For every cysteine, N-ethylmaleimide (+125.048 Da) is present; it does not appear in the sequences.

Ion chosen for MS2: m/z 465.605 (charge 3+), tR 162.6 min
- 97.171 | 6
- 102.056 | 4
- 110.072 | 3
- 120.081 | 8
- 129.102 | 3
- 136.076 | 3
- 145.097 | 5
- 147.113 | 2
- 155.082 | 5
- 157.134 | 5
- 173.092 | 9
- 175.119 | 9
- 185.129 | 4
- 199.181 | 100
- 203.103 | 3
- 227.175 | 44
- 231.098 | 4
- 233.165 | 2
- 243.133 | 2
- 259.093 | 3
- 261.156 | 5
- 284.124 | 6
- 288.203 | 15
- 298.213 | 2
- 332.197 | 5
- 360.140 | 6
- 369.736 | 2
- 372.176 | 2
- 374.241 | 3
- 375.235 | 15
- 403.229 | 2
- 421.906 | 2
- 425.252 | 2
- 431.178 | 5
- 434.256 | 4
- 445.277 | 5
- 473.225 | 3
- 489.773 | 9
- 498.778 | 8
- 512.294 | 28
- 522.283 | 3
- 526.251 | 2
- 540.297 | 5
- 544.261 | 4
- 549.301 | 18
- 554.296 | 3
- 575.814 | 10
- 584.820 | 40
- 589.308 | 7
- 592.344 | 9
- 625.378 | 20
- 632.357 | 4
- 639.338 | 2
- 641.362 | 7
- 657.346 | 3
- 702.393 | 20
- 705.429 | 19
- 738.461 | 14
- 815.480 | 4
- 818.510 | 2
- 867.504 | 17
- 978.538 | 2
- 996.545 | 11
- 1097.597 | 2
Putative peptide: LLATEELLHSLR
Reliability: very high
Elemental formula: C62H107N17O19
Share of listed intensity explained: 79%
Cleavages seen: 11 of 11
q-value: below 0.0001
Taxon: Drosophila melanogaster
Stretches of unproven order: none
Fragment matches:
- imm(E), 102.056
- imm(H), 110.072
- int(AT-CO), 145.097
- int(AT-H2O), 155.082
- int(LA-CO), 157.134
- int(AT), 173.092
- y1, 175.119
- int(LA), 185.129
- a2, 199.181
- int(TE-CO), 203.103
- b2, 227.175
- int(TE), 231.098
- int(EL), 243.133
- int(EE), 259.093
- y2, 288.203
- b3, 298.213
- int(TEE), 360.140
- y6^2+, 369.736
- int(EEL), 372.176
- y3, 375.235
- y7-H2O^2+, 425.252
- int(ATEE), 431.178
- y7^2+, 434.256
- int(TEEL), 473.225
- y8-H2O^2+, 489.773
- y8^2+, 498.778
- y4, 512.294
- y9-H2O^2+, 540.297
- y9^2+, 549.301
- y10-H2O^2+, 575.814
- y10^2+, 584.820
- y5, 625.378
- y11-H2O^2+, 632.357
- b6-H2O, 639.338
- y11^2+, 641.362
- b6, 657.346
- y6, 738.461
- y7, 867.504
- y8-H2O, 978.538
- y8, 996.545
- y9, 1097.597
Likely also present: IIIWDIR (2+), giving y3 403.229, y4 589.308, y5 702.393, y6 815.480

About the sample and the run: The sample originates from Drosophila melanogaster. Sample conditions: strain: S2R+; material: cells; genotype: control knockdown (lacZ dsRNA). Protein cleavage by trypsin. Data were collected with HCD fragmentation on Q Exactive Plus.